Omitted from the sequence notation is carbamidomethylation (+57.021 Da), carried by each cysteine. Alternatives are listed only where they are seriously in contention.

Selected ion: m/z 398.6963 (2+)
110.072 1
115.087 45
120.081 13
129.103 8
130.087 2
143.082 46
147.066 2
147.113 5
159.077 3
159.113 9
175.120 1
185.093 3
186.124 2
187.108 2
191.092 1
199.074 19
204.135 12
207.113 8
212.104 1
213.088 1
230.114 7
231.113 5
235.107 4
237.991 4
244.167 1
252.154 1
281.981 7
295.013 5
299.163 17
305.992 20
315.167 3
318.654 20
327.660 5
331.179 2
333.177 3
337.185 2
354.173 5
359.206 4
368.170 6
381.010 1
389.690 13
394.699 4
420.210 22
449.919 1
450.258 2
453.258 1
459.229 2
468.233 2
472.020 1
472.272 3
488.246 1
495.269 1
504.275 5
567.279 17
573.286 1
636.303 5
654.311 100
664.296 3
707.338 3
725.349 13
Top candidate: AASFSEGK - 99%
Modifications: none; Theoretical neutral mass: 795.3763 Da; Matched intensity: 72%
Peak annotations: 115.087 a2; 120.081 F immonium; 129.103 y1-H2O; 130.087 y1-NH3; 143.082 b2; 147.113 y1; 159.077 int AS; 186.124 y2-H2O; 187.108 y2-NH3; 204.135 y2; 207.113 int SF-CO; 212.104 b3-H2O; 230.114 b3; 235.107 int SF; 315.167 y3-H2O; 318.654 y6-H2O++; 327.660 y6++; 333.177 y3; 354.173 y7-H2O++; 389.690 precursor-H2O++; 420.210 y4; 567.279 y5; 636.303 y6-H2O; 654.311 y6; 707.338 y7-H2O; 725.349 y7

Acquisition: Sample origin: Homo sapiens. MS/MS fragmentation: HCD.